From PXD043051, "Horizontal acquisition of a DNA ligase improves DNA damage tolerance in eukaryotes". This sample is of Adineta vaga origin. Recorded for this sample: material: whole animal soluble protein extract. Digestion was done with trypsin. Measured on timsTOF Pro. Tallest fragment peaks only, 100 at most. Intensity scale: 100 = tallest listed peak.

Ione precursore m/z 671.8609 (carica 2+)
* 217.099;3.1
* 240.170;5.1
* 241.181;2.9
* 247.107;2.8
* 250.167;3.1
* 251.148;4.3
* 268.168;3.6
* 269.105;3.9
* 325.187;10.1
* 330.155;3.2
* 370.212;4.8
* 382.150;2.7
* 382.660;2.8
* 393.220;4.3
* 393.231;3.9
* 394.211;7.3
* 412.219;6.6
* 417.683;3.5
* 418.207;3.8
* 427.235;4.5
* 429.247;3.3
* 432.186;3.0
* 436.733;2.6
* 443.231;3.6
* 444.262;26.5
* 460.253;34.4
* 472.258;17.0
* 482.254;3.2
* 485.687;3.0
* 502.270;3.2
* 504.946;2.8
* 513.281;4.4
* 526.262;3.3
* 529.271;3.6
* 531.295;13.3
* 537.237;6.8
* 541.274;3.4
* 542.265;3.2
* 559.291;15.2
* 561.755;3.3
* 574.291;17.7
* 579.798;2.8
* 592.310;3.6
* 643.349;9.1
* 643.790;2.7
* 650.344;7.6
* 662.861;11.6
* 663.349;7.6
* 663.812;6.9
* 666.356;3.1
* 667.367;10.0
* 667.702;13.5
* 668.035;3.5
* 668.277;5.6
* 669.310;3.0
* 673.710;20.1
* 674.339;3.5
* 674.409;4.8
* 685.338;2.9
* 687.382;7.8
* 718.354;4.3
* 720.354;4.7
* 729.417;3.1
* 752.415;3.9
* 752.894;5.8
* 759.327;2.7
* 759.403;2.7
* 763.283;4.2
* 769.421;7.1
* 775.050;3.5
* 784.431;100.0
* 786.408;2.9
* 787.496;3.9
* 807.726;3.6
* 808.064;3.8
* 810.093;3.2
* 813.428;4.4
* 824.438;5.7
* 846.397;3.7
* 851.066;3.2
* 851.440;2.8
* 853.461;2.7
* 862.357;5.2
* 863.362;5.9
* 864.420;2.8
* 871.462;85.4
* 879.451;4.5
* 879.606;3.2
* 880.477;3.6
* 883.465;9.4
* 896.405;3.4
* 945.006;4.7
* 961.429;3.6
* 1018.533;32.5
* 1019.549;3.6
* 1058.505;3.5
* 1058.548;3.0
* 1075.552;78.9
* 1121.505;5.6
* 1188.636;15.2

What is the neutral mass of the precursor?
The neutral mass is 1341.707 Da, from (m/z − 1.00728) × 2.

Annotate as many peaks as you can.
y4	460.253
y5	574.291
y6	687.382
y7	784.431
y8	871.462
y9	1018.533
y10	1075.552
y11	1188.636
y12++	643.349
b3	268.168
b4	325.187
b5	472.258
b6	559.291
b8	769.421
b9	883.465
y4-NH3	443.231
y8-H2O	853.461
y8-H2O++	427.235
y10-H2O++	529.271
b6-H2O	541.274
a3	240.170
a5	444.262
a6	531.295
parent-H2O++	662.861
parent-NH3++	663.349
internal SPIN	412.219
internal PIGFS	502.270

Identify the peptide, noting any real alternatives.
GPIGFSPINPSTR
Chance of being right: 99%
Apparently also in the isolation window: HMHENNVVHLDLKPENIMC[Carbamidomethyl]ETK (4+), giving b2 269.105, y4 537.237, y5 668.277, b7 862.357, b8 961.429